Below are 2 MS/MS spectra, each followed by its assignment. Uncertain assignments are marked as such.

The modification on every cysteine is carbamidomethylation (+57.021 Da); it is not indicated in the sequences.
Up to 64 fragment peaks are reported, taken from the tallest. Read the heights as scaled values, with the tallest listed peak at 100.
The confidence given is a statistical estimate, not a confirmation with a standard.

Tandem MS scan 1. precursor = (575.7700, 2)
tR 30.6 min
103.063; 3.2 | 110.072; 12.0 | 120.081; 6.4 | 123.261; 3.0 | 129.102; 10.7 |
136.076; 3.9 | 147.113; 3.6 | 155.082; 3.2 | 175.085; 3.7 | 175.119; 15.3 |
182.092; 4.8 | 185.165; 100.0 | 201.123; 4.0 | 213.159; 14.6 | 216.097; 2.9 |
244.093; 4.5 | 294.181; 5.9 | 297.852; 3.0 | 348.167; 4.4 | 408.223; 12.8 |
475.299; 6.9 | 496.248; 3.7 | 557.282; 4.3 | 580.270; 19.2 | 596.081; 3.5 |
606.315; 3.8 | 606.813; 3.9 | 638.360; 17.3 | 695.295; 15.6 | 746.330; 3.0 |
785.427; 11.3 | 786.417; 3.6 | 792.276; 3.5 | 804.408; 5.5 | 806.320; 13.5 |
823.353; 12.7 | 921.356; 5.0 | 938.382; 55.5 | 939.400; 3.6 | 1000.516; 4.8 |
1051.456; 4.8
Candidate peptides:
1) VIDQDGDNFK - 99%
Calculated mass: 1149.5302 Da
Precursor error: -4.1 ppm
Cleavages seen: 8 of 9
From protein: Retinol-binding protein 2 (RBP2, P50120)
Precursor neutral mass: 1149.525 Da
Peak annotations:
147.113	y1
294.181	y2
408.223	y3
580.270	y5
695.295	y6
823.353	y7
938.382	y8
1051.456	y9
213.159	b2
129.102	y1-H2O
806.320	y7-NH3
921.356	y8-NH3
185.165	a2
216.097	internal DQ-CO
244.093	internal DQ
120.081	immonium F

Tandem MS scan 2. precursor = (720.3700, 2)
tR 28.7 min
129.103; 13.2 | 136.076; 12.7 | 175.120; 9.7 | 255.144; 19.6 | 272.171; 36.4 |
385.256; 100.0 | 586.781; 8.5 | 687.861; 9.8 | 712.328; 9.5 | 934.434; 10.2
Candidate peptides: unknown
Precursor neutral mass: 1438.725 Da

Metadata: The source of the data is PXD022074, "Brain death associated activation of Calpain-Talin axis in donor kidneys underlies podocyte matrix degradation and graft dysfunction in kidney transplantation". Taxonomy: Homo sapiens. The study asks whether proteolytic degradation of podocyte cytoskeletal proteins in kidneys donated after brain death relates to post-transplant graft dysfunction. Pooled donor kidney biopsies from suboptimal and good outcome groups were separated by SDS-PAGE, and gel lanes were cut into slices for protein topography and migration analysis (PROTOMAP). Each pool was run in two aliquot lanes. Proteolysis: trypsin. The mass spectrometer was Q Exactive HF.